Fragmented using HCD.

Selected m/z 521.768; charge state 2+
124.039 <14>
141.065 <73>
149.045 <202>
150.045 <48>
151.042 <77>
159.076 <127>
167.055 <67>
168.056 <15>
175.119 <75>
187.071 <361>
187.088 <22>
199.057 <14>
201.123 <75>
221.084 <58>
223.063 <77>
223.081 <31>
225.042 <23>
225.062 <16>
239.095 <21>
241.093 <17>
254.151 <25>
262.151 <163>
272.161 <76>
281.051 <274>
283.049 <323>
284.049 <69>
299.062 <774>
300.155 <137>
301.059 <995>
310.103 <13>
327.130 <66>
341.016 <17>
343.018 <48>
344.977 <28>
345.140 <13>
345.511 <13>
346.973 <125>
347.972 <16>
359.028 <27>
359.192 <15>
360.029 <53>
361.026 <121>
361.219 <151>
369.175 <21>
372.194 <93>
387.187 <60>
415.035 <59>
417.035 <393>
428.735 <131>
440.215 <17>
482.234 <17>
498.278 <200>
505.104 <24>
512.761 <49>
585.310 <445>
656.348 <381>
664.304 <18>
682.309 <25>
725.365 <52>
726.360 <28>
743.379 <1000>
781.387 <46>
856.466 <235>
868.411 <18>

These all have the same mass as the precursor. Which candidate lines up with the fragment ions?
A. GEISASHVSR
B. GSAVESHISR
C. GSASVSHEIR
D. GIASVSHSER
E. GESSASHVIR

A.

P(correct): 99%
Fragment ions:
  743.379 y7
  585.310 y5
  656.348 y6
  187.071 b2
  856.466 y8
  498.278 y4
  262.151 y2
  361.219 y3
  300.155 b3
  428.735 y8^2
  159.076 a2
  372.194 y7^2
  272.161 a3
  201.123 int(IS)
  175.119 y1
  387.187 b4
  725.365 y7-H2O
  512.761 precursor-H2O^2
  781.387 b8
  726.360 y7-NH3
  682.309 b7
  369.175 b4-H2O
  868.411 b9
  664.304 b7-H2O
  440.215 b5-H2O
  359.192 a4